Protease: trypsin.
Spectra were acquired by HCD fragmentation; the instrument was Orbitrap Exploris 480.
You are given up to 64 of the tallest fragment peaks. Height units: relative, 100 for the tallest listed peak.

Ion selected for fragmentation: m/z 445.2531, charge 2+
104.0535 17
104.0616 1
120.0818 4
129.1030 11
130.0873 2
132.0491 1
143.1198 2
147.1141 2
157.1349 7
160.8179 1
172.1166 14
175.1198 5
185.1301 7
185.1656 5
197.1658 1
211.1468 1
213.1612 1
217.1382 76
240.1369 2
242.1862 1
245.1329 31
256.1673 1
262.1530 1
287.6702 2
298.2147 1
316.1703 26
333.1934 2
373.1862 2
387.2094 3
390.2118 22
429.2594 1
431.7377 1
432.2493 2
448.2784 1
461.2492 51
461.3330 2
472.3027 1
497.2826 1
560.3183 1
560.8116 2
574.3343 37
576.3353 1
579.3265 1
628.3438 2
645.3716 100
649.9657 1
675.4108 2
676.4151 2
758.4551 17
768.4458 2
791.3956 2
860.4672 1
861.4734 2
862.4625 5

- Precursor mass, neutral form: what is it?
  The neutral mass is 888.492 Da, from (m/z − 1.00728) × 2.

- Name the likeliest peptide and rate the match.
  {"MLALAGASR": 0.99}

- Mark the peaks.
  y7 at 645.3716; a2 at 217.1382; y5 at 461.2492; y6 at 574.3343; b2 at 245.1329; b3 at 316.1703; y4 at 390.2118; immonium M at 104.0535; y8 at 758.4551; int(LA) at 185.1301; int(LA-28) at 157.1349; y1 at 175.1198; y6^2 at 287.6702; y4-17 at 373.1862; y3 at 333.1934; y2 at 262.1530; int(ALA) at 256.1673; b4 at 429.2594; int(LAL) at 298.2147

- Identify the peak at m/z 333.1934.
  Peak at m/z 333.1934, assigned y3: the last 3 residues (ASR), charge 1+.

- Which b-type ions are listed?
  b2, b3 and b4.

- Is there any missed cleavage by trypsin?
  Zero missed sites.

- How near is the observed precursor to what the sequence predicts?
  Taking 445.2498 as the calculated m/z, the error equals +7.3 ppm.